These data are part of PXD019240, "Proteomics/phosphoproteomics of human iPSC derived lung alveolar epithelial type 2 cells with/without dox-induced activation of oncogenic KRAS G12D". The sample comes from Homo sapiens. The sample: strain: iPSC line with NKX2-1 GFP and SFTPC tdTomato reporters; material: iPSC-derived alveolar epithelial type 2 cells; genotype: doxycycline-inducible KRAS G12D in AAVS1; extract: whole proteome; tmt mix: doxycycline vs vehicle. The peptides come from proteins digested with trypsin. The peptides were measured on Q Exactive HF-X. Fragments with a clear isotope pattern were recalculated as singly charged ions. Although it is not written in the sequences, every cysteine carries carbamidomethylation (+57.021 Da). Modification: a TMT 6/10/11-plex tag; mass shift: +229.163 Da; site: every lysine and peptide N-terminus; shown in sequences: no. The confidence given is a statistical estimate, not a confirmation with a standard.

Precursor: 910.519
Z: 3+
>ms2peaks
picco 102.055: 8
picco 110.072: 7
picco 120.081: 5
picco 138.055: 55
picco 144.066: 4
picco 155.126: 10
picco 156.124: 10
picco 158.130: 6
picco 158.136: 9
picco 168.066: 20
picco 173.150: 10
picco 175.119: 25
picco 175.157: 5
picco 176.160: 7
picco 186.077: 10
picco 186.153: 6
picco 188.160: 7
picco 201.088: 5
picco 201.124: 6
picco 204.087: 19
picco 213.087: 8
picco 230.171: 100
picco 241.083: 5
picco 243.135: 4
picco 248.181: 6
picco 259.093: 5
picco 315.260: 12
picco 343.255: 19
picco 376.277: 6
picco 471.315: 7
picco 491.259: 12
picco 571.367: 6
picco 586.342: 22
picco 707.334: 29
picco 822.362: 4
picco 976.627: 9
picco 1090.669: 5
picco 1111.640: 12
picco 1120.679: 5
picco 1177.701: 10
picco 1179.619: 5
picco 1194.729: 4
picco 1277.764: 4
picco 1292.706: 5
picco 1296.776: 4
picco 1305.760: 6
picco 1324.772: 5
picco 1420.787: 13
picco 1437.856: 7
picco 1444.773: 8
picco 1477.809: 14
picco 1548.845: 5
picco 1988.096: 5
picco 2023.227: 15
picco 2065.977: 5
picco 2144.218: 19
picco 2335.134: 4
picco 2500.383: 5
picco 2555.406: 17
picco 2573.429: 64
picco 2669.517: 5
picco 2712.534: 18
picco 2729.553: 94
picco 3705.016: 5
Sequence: LQDFKSFLLKDSETSQR
Match confidence: high, 99%
Next best: n/a
Monoisotopic mass: 2728.5368 Da | Explained intensity: 50% | Cleavages seen: 12 of 16 | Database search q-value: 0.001 | Source protein: Serine hydroxymethyltransferase, mitochondrial (SHMT2, P34897) | Species: Homo sapiens | Observed mass: 2728.535 Da
Marked peaks: 175.119 -> y1 | 491.259 -> y4 | 707.334 -> y6 | 822.362 -> y7 | 1179.619 -> y8 | 1292.706 -> y9 | 2144.218 -> y14 | 343.255 -> b1 | 471.315 -> b2 | 586.342 -> b3 | 1090.669 -> b5 | 1177.701 -> b6 | 1324.772 -> b7 | 1437.856 -> b8 | 2023.227 -> b11 | 1111.640 -> b13-17(2+) | 315.260 -> a1 | 1296.776 -> a7 | 2729.553 -> precursor | 102.055 -> imm(E) | 120.081 -> imm(F) | 230.171 -> tag ion